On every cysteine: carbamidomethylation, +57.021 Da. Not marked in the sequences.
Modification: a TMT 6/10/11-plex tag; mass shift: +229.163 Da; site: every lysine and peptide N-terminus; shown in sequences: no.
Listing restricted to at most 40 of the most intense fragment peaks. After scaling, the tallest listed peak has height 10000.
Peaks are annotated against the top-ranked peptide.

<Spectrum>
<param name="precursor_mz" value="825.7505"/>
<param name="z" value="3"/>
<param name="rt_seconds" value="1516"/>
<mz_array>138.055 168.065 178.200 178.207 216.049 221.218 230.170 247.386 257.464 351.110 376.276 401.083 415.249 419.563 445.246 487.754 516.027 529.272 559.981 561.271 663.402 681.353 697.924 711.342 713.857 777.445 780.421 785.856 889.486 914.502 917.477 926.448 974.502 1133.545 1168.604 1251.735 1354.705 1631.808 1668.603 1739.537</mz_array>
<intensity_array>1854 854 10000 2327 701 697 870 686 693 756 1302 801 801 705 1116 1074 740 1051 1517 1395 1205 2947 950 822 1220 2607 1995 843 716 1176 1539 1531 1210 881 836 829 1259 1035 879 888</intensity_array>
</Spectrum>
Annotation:
- 681.353: b4
- 777.445: y4
- 780.421: b5
- 917.477: b6
- 561.271: b8^2
- 376.276: y1
- 1354.705: y10
- 974.502: b7
- 663.402: y3
- 914.502: y5
- 487.754: b7^2
- 230.170: whole tag
- 415.249: b2
- 889.486: a6
Peptide: GQHEVHGM(+15.99)PSANAHNTWK (very strong, 99%)
Mass error: +0.7 ppm; Explained intensity: 36%; Cleavages seen: 10 of 17; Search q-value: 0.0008; Source protein: Stromal cell-derived factor 2-like protein 1 (Sdf2l1, Q9ESP1); Organism: Mus musculus; Neutral mass: 2474.230 Da

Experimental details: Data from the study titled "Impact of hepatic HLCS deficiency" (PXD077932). The analysed material came from Mus musculus. The peptides come from proteins digested with trypsin. Spectra were recorded on Orbitrap Fusion Lumos using HCD fragmentation.